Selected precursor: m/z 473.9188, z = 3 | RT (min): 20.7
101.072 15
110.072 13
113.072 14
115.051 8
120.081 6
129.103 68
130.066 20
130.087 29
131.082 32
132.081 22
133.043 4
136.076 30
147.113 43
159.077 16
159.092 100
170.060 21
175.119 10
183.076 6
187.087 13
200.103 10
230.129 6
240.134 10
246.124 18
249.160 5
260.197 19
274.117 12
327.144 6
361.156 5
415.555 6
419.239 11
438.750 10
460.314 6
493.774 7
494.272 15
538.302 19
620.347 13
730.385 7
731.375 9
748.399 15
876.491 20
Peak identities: 159.092 is imm. W, 129.103 is y(1)-H2O, 147.113 is y(1), 131.082 is a(2), 130.087 is y(1)-NH3, 876.491 is y(7), 260.197 is y(2), 538.302 is y(9)++, 246.124 is internal SW-CO, 159.077 is b(2), 748.399 is y(6), 494.272 is y(8)-NH3++, 101.072 is imm. Q, 620.347 is y(5), 274.117 is internal SW, 438.750 is y(7)++, 200.103 is internal AQ, 731.375 is y(6)-NH3, 493.774 is y(8)-H2O++, 730.385 is y(6)-H2O, 460.314 is y(4), 327.144 is b(3)-H2O, 361.156 is internal C(+57.02)SI, 133.043 is imm. C(cam)
Peptide call: ASWAQKQC(+57.02)SIIK
P(correct): 99%
Calculated mass: 1418.7340 Da | Precursor mass error: +0.4 ppm | Backbone bonds with an ion: 8 of 11 | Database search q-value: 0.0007 | Protein match: Mucin-5AC (LOC106587462, A0ABM3E1Z7) | Species: Salmo salar | Order not fixed by the main ion series: A1-S2, A4-Q5, S9-I10

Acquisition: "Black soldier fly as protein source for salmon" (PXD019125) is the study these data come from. Origin (species): Salmo salar. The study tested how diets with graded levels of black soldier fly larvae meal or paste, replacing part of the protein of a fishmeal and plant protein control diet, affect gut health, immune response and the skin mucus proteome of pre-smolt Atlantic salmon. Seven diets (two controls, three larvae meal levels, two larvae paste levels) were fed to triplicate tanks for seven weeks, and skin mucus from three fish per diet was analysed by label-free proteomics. The sample: material: skin mucus; time: 7 weeks of feeding. Peptides were generated by digestion with trypsin. Fragment spectra were generated by HCD and measured on Q Exactive.